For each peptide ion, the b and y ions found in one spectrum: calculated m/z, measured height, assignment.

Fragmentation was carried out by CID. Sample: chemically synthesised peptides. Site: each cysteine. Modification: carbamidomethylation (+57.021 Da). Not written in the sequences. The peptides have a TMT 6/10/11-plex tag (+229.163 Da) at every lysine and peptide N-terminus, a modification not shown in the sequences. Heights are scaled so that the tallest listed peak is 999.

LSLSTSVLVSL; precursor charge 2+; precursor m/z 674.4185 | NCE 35
219.134	91 <y2>
318.202	61 <y3>
343.254	151 <b1>
430.286	151 <b2>
431.286	182 <y4>
530.355	91 <y5>
543.370	635 <b3>
617.387	999 <y6>
630.402	635 <b4>
718.435	61 <y7>
731.450	91 <b5>
805.467	91 <y8>
818.482	61 <b6>
917.551	333 <b7>
918.551	151 <y9>
1005.583	121 <y10>
1030.635	272 <b8>
1129.703	333 <b9>

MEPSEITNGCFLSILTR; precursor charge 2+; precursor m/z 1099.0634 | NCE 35
361.211	120 <b1>
389.251	40 <y3>
490.253	529 <b2>
502.335	30 <y4>
587.306	30 <b3>
589.367	80 <y5>
590.811	10 <y10++>
674.338	60 <b4>
702.451	50 <y6>
803.381	420 <b5>
849.519	60 <y7>
854.440	20 <y15++>
916.465	210 <b6>
1009.550	40 <y8>
1017.512	80 <b7>
1066.571	260 <y9>
1131.555	80 <b8>
1180.614	120 <y10>
1188.577	50 <b9>
1281.662	330 <y11>
1348.607	70 <b10>
1394.746	270 <y12>
1495.676	60 <b11>
1523.789	60 <y13>
1608.760	80 <b12>
1610.821	50 <y14>
1695.792	40 <b13>
1707.873	999 <y15>
1808.876	30 <b14>
1836.916	160 <y16>
1921.960	30 <b15>

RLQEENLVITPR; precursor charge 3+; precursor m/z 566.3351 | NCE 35
175.119	50 <y1>
193.639	30 <b1++>
250.181	20 <b2++>
272.172	80 <y2>
314.211	80 <b3++>
373.219	230 <y3>
378.732	270 <b4++>
386.271	30 <b1>
443.253	549 <b5++>
486.303	809 <y4>
499.355	50 <b2>
500.275	999 <b6++>
535.796	20 <y9++>
556.817	649 <b7++>
585.372	599 <y5>
606.351	659 <b8++>
627.414	20 <b3>
662.893	509 <b9++>
698.456	200 <y6>
713.417	300 <b10++>
756.457	20 <b4>
761.943	80 <b11++>
812.499	270 <y7>
885.499	40 <b5>
941.541	130 <y8>
999.542	80 <b6>
1070.584	30 <y9>
1112.626	70 <b7>
1198.643	10 <y10>
1211.695	70 <b8>

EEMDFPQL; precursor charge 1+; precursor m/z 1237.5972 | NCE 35
359.213	10 <b1>
488.255	80 <b2>
619.296	80 <b3>
734.323	999 <b4>
881.391	809 <b5>
978.444	50 <b6>
1106.503	170 <b7>